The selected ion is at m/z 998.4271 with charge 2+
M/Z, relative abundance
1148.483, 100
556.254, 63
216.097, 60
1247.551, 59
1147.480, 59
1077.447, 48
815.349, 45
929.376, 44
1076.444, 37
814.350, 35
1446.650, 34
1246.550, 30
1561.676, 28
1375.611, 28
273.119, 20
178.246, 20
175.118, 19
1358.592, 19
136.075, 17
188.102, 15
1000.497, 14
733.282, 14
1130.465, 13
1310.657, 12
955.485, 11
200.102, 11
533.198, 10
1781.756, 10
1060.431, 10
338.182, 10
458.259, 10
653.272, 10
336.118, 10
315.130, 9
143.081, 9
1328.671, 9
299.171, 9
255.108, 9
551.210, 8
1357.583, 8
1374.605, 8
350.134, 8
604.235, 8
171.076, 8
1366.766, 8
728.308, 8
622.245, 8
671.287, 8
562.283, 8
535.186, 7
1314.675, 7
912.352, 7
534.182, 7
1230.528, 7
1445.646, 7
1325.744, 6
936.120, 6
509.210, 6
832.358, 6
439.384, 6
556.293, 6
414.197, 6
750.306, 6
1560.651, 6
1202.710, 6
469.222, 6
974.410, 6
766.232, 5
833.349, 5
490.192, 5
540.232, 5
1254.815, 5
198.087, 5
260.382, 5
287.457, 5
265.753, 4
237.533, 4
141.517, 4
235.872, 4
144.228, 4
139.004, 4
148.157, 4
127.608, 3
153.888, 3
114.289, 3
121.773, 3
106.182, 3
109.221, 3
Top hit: NTGYDAQVAFN[Deamidated]SGNSMYR, probability 0.60; NTGYDAQVAFNSGN[Deamidated]SMYR, probability 0.40
Precursor neutral mass: 1994.840 Da
Assignments (first sequence): 136.075 imm Y; 175.118 y1; 188.102 a2; 198.087 b2-H2O; 200.102 internal AQ; 216.097 b2; 255.108 b3-H2O; 273.119 b3; 299.171 internal AQV; 315.130 internal DAQ; 336.118 internal GYD; 338.182 y2; 350.134 internal YDA; 414.197 internal DAQV; 469.222 y3; 533.198 b5-H2O; 534.182 b5-NH3; 551.210 b5; 556.254 y4; 604.235 b6-H2O; 622.245 b6; 653.272 y5-NH3; 733.282 b7-NH3; 750.306 b7; 814.350 y7; 912.352 y8-NH3; 929.376 y8; 1076.444 y9; 1077.447 y9 M+1; 1130.465 y10-NH3; 1147.480 y10; 1246.550 y11; 1357.583 y12-NH3; 1374.605 y12; 1445.646 y13

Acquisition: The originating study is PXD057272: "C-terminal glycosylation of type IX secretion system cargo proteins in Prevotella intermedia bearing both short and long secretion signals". Material from Prevotella intermedia ATCC 25611 = DSM 20706 was analysed. Proteins were digested with trypsin. The fragmentation method was HCD, and the measurements were made on Orbitrap Fusion Lumos.